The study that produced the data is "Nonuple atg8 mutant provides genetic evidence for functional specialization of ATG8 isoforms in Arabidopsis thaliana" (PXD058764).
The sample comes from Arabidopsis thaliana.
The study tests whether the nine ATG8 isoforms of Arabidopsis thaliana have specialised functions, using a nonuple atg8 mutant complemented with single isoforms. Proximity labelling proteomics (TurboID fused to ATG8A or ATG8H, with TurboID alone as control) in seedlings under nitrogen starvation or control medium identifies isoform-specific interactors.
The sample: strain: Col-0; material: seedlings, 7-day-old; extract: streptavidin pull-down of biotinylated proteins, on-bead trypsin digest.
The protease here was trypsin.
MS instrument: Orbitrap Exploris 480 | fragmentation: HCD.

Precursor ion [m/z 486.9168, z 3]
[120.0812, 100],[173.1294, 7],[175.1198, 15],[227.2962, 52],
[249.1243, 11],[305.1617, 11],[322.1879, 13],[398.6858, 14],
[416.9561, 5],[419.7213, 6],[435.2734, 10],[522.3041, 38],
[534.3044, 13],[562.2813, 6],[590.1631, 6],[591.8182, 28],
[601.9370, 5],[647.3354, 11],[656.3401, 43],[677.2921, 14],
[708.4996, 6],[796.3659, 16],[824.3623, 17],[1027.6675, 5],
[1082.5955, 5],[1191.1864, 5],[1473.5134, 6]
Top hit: FEDREFLSLFR - 0.99
Modifications: none; Calculated mass: 1457.7303 Da; Mass error: -1.2 ppm; Matched intensity: 73%; Backbone bonds with an ion: 9 of 10; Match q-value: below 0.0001; Precursor neutral mass: 1457.729 Da; Order not shown by the fragments: R4-E5
Matched peaks:
[120.0812, 100] [Imm-F],[173.1294, 7] [?],[175.1198, 15] [y1],[227.2962, 52] [?],
[249.1243, 11] [a2],[305.1617, 11] [y2-17],[322.1879, 13] [y2],[398.6858, 14] [?],
[416.9561, 5] [?],[419.7213, 6] [?],[435.2734, 10] [y3],[522.3041, 38] [y4],
[534.3044, 13] [y8^2+],[562.2813, 6] [?],[590.1631, 6] [?],[591.8182, 28] [y9^2+],
[601.9370, 5] [?],[647.3354, 11] [y10-18^2+],[656.3401, 43] [y10^2+],[677.2921, 14] [b5],
[708.4996, 6] [?],[796.3659, 16] [a6],[824.3623, 17] [b6],[1027.6675, 5] [?],
[1082.5955, 5] [?],[1191.1864, 5] [?],[1473.5134, 6] [?]